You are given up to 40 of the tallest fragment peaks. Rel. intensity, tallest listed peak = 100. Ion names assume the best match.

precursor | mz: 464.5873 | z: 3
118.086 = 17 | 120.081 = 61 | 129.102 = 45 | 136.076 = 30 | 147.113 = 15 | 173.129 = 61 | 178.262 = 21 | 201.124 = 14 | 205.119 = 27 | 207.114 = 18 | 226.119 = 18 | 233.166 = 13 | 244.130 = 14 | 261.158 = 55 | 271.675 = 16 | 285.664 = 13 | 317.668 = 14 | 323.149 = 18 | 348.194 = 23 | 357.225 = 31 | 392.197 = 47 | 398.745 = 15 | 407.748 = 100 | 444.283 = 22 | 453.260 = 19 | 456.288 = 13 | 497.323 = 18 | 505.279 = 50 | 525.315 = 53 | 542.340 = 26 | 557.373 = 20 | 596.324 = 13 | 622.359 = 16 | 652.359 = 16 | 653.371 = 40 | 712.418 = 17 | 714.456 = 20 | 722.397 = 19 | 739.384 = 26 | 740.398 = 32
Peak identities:
F immonium 120.081
y1-H2O 129.102
y1 147.113
a2 173.129
b2 201.124
y2-NH3 244.130
y2 261.158
int(SFL) 348.194
b3 357.225
y3 392.197
int(RPAQ) 453.260
a5 497.323
y4 505.279
b5 525.315
y10^2+ 596.324
y5 652.359
b6 653.371
b7-H2O 722.397
y6 739.384
b7 740.398
Match: SLRPAQSFLMNK
Confidence in the match: secure, 99%
Runners-up: none found
Modifications: none
Elemental formula: C61H102N18O17S
Error: +0.7 ppm
Cleavages seen: 9 of 11
From protein: Eukaryotic translation initiation factor 4 gamma 2 (EIF4G2, P78344)
Protein positions: 473-484
Taxon: Homo sapiens
Observed mass: 1390.740 Da
Order not fixed by the main ion series: S1-L2, P4-A5

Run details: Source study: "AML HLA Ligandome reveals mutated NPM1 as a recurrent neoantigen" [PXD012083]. Sample from Homo sapiens. Sample details: clinical group: acute myeloid leukemia; extract: HLA-bound peptides (immunoprecipitation). Peptides analyzed as is, no protease digest. Fragmentation was carried out by HCD.